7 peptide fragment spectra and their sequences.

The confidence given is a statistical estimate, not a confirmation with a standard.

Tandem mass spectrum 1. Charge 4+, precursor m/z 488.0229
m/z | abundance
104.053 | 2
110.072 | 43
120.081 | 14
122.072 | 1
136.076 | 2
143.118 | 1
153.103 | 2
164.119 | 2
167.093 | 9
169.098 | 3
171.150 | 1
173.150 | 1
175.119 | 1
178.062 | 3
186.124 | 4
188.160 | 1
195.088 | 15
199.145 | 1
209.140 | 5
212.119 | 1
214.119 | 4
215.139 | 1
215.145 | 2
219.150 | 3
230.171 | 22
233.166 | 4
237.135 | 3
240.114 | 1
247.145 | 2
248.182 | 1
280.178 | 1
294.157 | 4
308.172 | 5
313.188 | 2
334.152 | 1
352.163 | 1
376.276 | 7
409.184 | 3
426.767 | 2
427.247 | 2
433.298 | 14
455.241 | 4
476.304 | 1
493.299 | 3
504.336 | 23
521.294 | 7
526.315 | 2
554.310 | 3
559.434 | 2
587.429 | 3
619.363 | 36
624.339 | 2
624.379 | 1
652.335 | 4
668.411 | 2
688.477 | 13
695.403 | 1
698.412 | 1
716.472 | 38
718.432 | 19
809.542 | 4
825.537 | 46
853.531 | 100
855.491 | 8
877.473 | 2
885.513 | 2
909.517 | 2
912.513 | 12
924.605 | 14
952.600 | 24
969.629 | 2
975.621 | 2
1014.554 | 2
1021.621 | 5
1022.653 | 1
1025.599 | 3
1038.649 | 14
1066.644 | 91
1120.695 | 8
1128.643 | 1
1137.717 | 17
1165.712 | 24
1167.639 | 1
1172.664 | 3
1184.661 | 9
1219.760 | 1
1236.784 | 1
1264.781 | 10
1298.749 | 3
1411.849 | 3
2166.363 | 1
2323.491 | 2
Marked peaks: [(376.276, "y1"), (885.513, "y5"), (1014.554, "y6"), (1184.661, "y8"), (521.294, "b3"), (652.335, "b4"), (1167.639, "y8-17"), (493.299, "a3"), (624.339, "a4"), (104.053, "imm M"), (110.072, "imm H"), (120.081, "imm F"), (230.171, "intact tag")]
Leading candidate: (tmt)-GSFMLGLETHDRK(tmt) 90%
Error: +1.0 ppm; Intensity explained: 15%; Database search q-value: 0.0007; Taxon: Homo sapiens; Order not fixed by the main ion series: G1-F3, G6-L7, T9-R12

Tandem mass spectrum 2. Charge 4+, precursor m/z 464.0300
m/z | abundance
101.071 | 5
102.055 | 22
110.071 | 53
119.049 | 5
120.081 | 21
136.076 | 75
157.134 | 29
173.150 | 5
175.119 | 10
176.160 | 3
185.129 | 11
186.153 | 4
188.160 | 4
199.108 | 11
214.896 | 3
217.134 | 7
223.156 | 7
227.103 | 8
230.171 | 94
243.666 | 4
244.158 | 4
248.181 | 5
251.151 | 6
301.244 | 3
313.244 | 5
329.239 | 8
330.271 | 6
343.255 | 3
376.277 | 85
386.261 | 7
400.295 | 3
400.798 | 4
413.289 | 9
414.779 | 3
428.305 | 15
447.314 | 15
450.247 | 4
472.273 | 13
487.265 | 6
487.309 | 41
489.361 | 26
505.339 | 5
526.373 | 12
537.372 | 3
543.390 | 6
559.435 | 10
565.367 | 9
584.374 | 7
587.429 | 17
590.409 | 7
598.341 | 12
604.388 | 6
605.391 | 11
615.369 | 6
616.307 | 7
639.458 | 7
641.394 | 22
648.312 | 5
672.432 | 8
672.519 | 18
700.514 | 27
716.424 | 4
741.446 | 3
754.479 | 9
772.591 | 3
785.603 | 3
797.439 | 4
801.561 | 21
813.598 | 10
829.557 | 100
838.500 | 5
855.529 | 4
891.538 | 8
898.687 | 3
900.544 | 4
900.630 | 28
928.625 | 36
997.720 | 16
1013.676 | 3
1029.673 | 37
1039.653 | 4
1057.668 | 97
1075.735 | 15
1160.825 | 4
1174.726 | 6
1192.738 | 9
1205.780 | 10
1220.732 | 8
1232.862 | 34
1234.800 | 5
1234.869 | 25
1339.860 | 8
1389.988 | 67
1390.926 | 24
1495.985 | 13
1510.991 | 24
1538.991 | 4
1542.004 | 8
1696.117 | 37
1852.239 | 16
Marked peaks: [(376.277, "y1"), (587.429, "b1"), (700.514, "b2"), (829.557, "b3"), (928.625, "b4"), (1057.668, "b5"), (1220.732, "b6"), (487.309, "y2-17"), (244.158, "y2-17^2+"), (615.369, "y3-18"), (1039.653, "b5-18"), (559.435, "a1"), (672.519, "a2"), (801.561, "a3"), (900.630, "a4"), (1029.673, "a5"), (1192.738, "a6"), (101.071, "imm Q"), (102.055, "imm E"), (136.076, "imm Y"), (230.171, "intact tag")]
Leading candidate: (tmt)-K(tmt)LEVEYEQK(tmt) 99%
Error: -0.3 ppm; Intensity explained: 47%; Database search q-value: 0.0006; Taxon: Homo sapiens; Order not fixed by the main ion series: E7-Q8

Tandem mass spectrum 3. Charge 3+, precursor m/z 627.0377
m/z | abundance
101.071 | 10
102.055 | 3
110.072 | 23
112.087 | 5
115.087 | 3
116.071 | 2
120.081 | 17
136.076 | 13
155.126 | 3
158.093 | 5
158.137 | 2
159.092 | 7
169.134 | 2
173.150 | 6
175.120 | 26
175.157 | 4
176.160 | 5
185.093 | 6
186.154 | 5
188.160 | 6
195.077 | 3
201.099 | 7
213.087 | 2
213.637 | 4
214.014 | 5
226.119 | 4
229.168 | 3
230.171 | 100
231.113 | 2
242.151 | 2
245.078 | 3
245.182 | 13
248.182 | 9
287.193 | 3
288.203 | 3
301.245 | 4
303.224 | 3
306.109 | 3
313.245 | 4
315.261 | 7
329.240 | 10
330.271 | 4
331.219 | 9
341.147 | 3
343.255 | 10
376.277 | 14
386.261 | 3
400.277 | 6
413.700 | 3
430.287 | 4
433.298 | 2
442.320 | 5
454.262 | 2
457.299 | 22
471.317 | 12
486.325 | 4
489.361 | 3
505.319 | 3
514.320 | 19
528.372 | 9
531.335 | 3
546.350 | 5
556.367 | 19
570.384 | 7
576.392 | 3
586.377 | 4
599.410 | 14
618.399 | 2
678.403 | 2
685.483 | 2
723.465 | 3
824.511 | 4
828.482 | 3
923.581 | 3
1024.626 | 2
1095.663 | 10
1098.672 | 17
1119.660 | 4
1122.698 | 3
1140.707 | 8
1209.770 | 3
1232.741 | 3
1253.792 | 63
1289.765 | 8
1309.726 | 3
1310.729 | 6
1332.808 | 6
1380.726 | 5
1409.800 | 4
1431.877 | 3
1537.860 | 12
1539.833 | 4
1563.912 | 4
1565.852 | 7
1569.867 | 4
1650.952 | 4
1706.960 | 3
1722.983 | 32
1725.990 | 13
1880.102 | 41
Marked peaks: [(175.120, "y1"), (288.203, "y2"), (1309.726, "y10"), (343.255, "b1"), (400.277, "b2"), (471.317, "b3"), (570.384, "b4"), (828.482, "b8"), (1332.808, "b10"), (1431.877, "b11"), (158.093, "y1-17"), (315.261, "a1"), (112.087, "imm R-17"), (120.081, "imm F"), (230.171, "intact tag")]
Leading candidate: (tmt)-LGAVGGSGFK(tmt)VC(cam)LR 90%
Error: -0.1 ppm; Intensity explained: 26%; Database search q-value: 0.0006; Taxon: Homo sapiens; Order not fixed by the main ion series: G5-G8, F9-K10

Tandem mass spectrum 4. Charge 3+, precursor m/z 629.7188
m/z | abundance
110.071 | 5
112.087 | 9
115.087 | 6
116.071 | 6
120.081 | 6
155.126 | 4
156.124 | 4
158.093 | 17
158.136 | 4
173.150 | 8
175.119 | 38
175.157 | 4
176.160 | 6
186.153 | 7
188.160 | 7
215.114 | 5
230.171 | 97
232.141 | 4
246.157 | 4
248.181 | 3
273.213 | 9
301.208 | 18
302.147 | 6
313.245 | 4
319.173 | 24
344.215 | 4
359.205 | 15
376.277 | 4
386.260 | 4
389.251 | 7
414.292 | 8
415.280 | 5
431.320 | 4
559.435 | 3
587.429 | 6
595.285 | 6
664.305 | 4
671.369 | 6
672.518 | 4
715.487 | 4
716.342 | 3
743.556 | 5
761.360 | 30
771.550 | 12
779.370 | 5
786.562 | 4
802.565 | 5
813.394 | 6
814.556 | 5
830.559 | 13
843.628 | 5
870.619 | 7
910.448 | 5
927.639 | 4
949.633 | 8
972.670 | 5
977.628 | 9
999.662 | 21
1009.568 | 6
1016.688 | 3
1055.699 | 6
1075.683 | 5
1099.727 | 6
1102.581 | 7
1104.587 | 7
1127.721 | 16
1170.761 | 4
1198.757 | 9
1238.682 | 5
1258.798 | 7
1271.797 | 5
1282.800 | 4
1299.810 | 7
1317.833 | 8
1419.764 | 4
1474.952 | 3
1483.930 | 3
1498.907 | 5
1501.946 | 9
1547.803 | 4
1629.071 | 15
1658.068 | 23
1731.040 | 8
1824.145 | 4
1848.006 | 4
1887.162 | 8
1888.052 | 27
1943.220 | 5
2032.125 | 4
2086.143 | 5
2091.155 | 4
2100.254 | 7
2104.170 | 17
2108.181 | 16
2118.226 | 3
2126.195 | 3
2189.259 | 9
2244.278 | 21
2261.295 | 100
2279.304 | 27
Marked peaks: [(175.119, "y1"), (389.251, "y3"), (715.487, "b2"), (814.556, "b3"), (927.639, "b4"), (1055.699, "b5"), (1498.907, "b9"), (158.093, "y1-17"), (786.562, "a3"), (112.087, "imm R-17"), (230.171, "intact tag")]
Leading candidate: (tmt)-QK(tmt)VLQSQLDTLR 90%
Error: -0.5 ppm; Intensity explained: 20%; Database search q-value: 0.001; Taxon: Homo sapiens; Order not fixed by the main ion series: Q1-K2, S6-D9, T10-L11

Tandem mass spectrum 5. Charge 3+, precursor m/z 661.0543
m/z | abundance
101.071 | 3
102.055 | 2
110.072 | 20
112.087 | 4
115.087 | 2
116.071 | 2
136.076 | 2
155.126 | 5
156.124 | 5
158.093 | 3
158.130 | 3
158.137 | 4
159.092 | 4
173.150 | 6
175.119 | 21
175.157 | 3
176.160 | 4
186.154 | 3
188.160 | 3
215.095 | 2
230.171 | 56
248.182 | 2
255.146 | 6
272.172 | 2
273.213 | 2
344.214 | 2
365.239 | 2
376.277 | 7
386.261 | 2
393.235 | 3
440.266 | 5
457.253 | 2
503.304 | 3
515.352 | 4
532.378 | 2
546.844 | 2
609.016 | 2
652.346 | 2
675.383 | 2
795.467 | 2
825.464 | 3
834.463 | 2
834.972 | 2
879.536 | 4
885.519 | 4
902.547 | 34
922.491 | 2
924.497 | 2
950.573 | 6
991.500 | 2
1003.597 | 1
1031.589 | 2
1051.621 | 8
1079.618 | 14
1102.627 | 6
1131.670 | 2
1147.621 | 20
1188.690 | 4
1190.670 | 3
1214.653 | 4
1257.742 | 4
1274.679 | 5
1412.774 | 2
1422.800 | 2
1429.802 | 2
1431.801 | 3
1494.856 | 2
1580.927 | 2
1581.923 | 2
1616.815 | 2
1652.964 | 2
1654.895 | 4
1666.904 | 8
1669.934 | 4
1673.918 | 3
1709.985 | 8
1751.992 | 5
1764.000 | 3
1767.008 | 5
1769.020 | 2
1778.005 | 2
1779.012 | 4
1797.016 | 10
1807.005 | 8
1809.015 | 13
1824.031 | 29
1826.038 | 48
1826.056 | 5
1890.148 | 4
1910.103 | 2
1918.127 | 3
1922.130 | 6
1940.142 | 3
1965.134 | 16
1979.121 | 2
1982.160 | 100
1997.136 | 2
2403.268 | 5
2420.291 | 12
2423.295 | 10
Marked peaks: [(175.119, "y1"), (532.378, "y2"), (902.547, "y5"), (1031.589, "y6"), (1102.627, "y7"), (393.235, "b1"), (879.536, "b3"), (950.573, "b4"), (1079.618, "b5"), (158.093, "y1-17"), (515.352, "y2-17"), (675.383, "y3-17"), (885.519, "y5-17"), (1214.653, "y8-17"), (365.239, "a1"), (1051.621, "a5"), (102.055, "imm E"), (112.087, "imm R-17"), (136.076, "imm Y"), (230.171, "intact tag")]
Leading candidate: (tmt)-YK(tmt)EAEPLC(cam)K(tmt)R 99%
Error: -1.2 ppm; Intensity explained: 27%; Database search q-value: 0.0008; Order not fixed by the main ion series: K2-E3, P6-C8

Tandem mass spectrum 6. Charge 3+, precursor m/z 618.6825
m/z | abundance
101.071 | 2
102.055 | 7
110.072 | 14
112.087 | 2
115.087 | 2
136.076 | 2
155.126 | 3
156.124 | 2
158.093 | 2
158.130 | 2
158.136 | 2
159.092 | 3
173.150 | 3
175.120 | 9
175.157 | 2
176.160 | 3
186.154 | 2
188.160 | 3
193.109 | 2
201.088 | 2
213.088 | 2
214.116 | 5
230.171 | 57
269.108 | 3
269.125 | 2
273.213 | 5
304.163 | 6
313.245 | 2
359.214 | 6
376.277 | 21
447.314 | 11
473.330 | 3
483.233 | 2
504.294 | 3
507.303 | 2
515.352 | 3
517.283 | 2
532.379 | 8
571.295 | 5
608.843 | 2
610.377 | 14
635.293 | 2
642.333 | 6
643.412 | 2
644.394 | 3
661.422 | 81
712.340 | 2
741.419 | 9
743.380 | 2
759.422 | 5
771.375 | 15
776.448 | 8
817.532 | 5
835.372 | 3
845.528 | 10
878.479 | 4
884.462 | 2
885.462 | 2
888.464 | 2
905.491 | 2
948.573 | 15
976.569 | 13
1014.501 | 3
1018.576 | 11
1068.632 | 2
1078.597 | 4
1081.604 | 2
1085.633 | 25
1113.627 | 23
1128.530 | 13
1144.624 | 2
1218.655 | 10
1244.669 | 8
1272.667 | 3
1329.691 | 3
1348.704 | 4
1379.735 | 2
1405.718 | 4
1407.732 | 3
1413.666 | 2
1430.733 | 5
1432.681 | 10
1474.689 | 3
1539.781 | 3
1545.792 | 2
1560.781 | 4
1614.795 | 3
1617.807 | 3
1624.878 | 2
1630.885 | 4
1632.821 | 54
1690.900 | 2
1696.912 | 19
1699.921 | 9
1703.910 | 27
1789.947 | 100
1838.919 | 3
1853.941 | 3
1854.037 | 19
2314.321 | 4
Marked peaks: [(376.277, "y1"), (447.314, "y2"), (610.377, "y3"), (741.419, "y4"), (878.479, "y5"), (845.528, "b5"), (976.569, "b6"), (1113.627, "b7"), (1244.669, "b8"), (1407.732, "b9"), (817.532, "a5"), (948.573, "a6"), (1085.633, "a7"), (1379.735, "a9"), (1854.037, "parent"), (110.072, "imm H"), (136.076, "imm Y"), (230.171, "intact tag")]
Leading candidate: (tmt)-GK(tmt)GGSMHMYAK(tmt) 99%
Error: -0.2 ppm; Intensity explained: 31%; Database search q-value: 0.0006; Taxon: Homo sapiens; Order not fixed by the main ion series: G1-S5

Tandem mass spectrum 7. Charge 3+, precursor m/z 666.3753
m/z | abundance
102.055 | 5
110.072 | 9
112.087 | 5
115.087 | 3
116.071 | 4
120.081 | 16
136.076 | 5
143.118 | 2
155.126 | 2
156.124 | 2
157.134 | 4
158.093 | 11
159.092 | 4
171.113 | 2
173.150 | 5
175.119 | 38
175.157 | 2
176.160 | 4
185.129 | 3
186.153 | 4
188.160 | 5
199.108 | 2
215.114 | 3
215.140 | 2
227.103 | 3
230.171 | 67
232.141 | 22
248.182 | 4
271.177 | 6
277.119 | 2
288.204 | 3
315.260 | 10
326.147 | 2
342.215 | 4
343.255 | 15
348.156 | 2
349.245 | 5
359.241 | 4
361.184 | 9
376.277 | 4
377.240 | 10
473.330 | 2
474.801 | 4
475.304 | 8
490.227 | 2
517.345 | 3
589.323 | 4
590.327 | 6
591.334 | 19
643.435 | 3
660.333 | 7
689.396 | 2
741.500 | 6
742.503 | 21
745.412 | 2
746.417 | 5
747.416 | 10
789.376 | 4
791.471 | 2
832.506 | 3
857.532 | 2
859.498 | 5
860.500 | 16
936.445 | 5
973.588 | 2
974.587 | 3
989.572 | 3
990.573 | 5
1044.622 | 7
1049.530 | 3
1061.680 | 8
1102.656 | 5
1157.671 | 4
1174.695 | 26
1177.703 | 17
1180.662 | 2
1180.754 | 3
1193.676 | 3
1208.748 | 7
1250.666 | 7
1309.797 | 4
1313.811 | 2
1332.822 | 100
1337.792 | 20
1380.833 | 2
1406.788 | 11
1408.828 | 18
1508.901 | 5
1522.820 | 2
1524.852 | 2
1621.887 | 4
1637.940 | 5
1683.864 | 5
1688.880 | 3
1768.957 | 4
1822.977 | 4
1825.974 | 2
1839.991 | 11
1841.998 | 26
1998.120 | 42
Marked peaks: [(175.119, "y1"), (232.141, "y2"), (361.184, "y3"), (490.227, "y4"), (660.333, "y6"), (789.376, "y7"), (936.445, "y8"), (1049.530, "y9"), (1406.788, "y10"), (377.240, "b1"), (591.334, "b3"), (474.801, "b4^2+"), (1061.680, "b5"), (1208.748, "b6"), (1337.792, "b7"), (1408.828, "b8"), (158.093, "y1-17"), (215.114, "y2-17"), (349.245, "a1"), (1180.754, "a6"), (1309.797, "a7"), (1380.833, "a8"), (348.156, "int(FEA)"), (102.055, "imm E"), (112.087, "imm R-17"), (120.081, "imm F"), (230.171, "intact tag")]
Leading candidate: (tmt)-FVDK(tmt)LFEAVEEGR 99%
Error: +0.3 ppm; Intensity explained: 37%; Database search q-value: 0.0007; Taxon: Homo sapiens; Order not fixed by the main ion series: V2-D3

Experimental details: The sample originates from Homo sapiens. The proteins were cleaved with trypsin. The experiment used Q Exactive HF-X as its mass spectrometer. Processing: isotope clusters collapsed and converted to charge 1; other peaks left as measured.